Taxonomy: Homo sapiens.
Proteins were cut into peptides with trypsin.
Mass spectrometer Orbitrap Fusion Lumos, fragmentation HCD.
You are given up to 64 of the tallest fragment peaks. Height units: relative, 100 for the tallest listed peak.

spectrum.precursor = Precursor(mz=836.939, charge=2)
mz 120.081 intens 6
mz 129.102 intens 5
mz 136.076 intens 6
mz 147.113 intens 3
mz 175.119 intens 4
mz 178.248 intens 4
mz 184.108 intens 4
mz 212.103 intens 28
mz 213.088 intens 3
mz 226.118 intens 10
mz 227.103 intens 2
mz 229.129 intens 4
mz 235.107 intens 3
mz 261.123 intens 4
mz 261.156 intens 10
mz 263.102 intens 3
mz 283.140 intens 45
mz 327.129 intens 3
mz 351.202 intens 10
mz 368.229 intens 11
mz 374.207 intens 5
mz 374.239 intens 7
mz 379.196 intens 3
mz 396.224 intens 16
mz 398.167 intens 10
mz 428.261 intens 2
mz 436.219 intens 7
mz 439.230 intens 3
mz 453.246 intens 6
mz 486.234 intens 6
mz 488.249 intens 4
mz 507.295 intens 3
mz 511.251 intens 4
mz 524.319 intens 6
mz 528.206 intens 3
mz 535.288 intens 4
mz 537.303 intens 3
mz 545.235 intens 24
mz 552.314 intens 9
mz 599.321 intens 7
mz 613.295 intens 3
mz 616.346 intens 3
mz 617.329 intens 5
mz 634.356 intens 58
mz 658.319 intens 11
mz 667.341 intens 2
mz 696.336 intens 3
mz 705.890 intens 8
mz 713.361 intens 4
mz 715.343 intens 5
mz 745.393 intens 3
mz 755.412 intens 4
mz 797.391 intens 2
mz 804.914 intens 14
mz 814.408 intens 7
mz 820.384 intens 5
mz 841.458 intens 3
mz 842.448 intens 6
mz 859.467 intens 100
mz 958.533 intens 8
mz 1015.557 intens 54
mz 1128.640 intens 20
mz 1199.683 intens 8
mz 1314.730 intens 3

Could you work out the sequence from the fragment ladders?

Converting the precursor at m/z 836.939 (2+) to neutral mass gives 1671.863 Da.

y series, reading in from the C-terminus, initial value water plus a proton (19.018):
y1 147.113: +128.095 = K
y2 261.156: +114.043 = N
y3 374.239: +113.083 = L/I
y4 537.303: +163.064 = Y
y5 634.356: +97.053 = P
y7 859.467: +225.111 = tentatively P + Q, order unknown
y8 958.533: +99.066 = V
y9 1015.557: +57.024 = G
y10 1128.640: +113.083 = L/I
y11 1199.683: +71.043 = A
End of the y ladder to MH+: 473.19 = a gap (residues unknown)

Here is the b series, read from the N-terminus and starting from a proton (1.007):
b2 263.102: +262.095 = tentatively D + F, or M + M, order unknown
b ion 545.235: +282.133 = a gap (residues unknown)
b ion 658.319: +113.084 = L/I
b ion 715.343: +57.024 = G
b ion 814.408: +99.065 = V

Joining the ladders at b 263.102 and y 1199.683: 211.09 = tentatively N + P, order unknown

So far the sequence reads <262.095><211.09>ALGV<225.111>PYLNK, with masses in place of the unread parts. L is written for L/I.

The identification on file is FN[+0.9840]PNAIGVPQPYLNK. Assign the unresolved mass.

262.095: FN[+0.9840], 262.095 by calculation
211.09: PN, 211.096 by calculation
225.111: PQ, 225.111 by calculation
Total: 1671.862 Da calculated, 1671.863 Da from the precursor.

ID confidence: secure
Fragment assignments:
immonium F	120.081
y1-18	129.102
immonium Y	136.076
y1	147.113
int. PN-28	184.108
int. PN	212.103
int. N[+0.9840]P	213.088
int. PQ	226.118
a2	235.107
int. PY	261.123
y2	261.156
b2	263.102
int. PNA	283.140
int. N[+0.9840]PN	327.129
int. PYL	374.207
y3	374.239
int. PNAI	396.224
int. N[+0.9840]PNA	398.167
int. PNAIG	453.246
int. PQPY	486.234
int. PYLN	488.249
b5-17	528.206
y4	537.303
b5	545.235
int. PNAIGV	552.314
int. PQPYL	599.321
y5-17	617.329
y5	634.356
b6	658.319
y13(2+)	705.890
int. PQPYLN	713.361
b7	715.343
y6-17	745.393
b8	814.408
y7-17	842.448
y7	859.467
y8	958.533
y9	1015.557
y10	1128.640
y11	1199.683